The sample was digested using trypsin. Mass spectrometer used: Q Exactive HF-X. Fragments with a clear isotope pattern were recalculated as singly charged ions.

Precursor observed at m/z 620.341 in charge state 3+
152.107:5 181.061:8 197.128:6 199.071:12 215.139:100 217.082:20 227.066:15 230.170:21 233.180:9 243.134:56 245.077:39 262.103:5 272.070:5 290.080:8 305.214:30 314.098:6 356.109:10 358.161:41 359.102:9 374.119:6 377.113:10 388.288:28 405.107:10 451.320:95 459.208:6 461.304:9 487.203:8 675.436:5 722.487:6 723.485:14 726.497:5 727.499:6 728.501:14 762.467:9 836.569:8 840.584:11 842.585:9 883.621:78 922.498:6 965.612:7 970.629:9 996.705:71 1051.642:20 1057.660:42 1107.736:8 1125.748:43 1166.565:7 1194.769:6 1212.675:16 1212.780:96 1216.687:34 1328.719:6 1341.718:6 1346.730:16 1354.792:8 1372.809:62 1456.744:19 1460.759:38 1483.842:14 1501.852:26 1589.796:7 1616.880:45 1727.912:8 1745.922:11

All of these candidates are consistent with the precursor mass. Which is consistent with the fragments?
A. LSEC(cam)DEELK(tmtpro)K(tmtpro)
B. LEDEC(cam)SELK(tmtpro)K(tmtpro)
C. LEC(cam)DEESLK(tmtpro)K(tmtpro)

LEDEC(cam)SELK(tmtpro)K(tmtpro), labeled B.

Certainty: secure
Fragment matches: y1 451.320, y2 883.621, y3 996.705, y4 1125.748, y5 1212.780, y6 1372.809, y7 1501.852, y8 1616.880, y9 1745.922, b2 243.134, b3 358.161, b4 487.203, y4-H2O 1107.736, y5-H2O 1194.769, y6-H2O 1354.792, y7-H2O 1483.842, y9-H2O 1727.912, a2 215.139, a4 459.208, internal SE-H2O 199.071, internal SE 217.082, internal ED-H2O 227.066, internal ED 245.077, internal EC(cam)-H2O 272.070, internal EC(cam) 290.080, internal EDE-H2O 356.109, internal EC(cam)S-H2O 359.102, internal EDE 374.119, internal EC(cam)S 377.113, internal DEC(cam) 405.107, internal ELK(tmtpro) 675.436, internal SELK(tmtpro) 762.467, tag ion 305.214